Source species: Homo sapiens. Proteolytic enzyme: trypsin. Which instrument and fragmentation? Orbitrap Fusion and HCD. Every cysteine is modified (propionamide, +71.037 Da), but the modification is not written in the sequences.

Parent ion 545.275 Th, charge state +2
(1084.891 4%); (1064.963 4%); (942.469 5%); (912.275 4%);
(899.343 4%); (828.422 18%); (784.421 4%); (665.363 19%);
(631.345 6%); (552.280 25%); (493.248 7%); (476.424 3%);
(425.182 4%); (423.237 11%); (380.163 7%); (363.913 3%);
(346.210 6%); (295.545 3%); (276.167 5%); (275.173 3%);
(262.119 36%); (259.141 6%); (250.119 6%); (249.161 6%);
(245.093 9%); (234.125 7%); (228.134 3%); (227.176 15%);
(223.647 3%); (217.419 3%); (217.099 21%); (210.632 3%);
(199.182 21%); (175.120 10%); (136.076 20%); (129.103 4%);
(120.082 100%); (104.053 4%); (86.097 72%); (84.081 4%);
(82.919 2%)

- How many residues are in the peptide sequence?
  A total of 8 residues.

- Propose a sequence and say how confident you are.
  FNYIEFTR
Certainty: 0.99
Runners-up: nothing close

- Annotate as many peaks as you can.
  {"120.082": "imm. F", "86.097": "imm. L/I", "262.119": "b2+", "552.280": "y4+", "136.076": "imm. Y", "665.363": "y5+", "828.422": "y6+", "423.237": "y3+", "175.120": "y1+", "245.093": "b2-NH3+", "234.125": "a2+", "259.141": "y2-NH3+", "276.167": "y2+", "942.469": "y7+", "425.182": "b3+"}

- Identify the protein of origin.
  Myosin regulatory light chain 12A (MYL12A, P19105), residues 153 to 160 (shared; other genes: 1).

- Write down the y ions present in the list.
  y1, y2, y3, y4, y5, y6 and y7.